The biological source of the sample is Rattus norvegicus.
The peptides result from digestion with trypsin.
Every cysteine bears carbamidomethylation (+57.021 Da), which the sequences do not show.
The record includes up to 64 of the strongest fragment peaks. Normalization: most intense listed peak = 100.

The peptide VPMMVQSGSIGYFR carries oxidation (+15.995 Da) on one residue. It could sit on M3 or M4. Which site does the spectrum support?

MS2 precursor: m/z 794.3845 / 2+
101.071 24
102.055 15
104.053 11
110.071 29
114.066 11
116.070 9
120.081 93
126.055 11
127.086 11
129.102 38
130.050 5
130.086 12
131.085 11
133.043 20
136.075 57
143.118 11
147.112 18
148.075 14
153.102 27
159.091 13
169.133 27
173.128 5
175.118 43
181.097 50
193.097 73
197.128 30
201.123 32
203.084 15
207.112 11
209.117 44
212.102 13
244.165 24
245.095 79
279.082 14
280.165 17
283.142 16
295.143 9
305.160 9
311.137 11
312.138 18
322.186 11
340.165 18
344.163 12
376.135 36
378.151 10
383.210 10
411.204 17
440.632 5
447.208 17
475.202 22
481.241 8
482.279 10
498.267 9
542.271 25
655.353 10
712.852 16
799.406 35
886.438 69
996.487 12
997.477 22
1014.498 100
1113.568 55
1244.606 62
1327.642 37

The location is M3: VPM[Oxidation]MVQSGSIGYFR. ion(s): b3 at 344.163 and y11 at 1244.606 | fits: M3 | does not fit: M4.

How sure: 0.99
What each peak is: y1 = 175.12 | y2 = 322.19 | y4 = 542.27 | y5 = 655.35 | y7 = 799.41 | y8 = 886.44 | y9 = 1014.50 | y10 = 1113.57 | y11 = 1244.61 | b2 = 197.13 | b3 = 344.16 | b4 = 475.20 | y2-NH3 = 305.16 | y9-H2O = 996.49 | y9-NH3 = 997.48 | y12-CH4SO = 1327.64 | b3-CH4SO = 280.17 | b4-CH4SO = 411.20 | a2 = 169.13 | a4 = 447.21 | internal SI-CO = 173.13 | internal SI = 201.12 | internal PM[Oxidation] = 245.10 | internal M[Oxidation]M = 279.08 | internal YF-CO = 283.14 | internal YF = 311.14 | internal PM[Oxidation]M = 376.14 | internal M[Oxidation]MV = 378.15 | internal IGYF = 481.24 | imm. Q = 101.07 | imm. M = 104.05 | imm. F = 120.08 | imm. Y = 136.08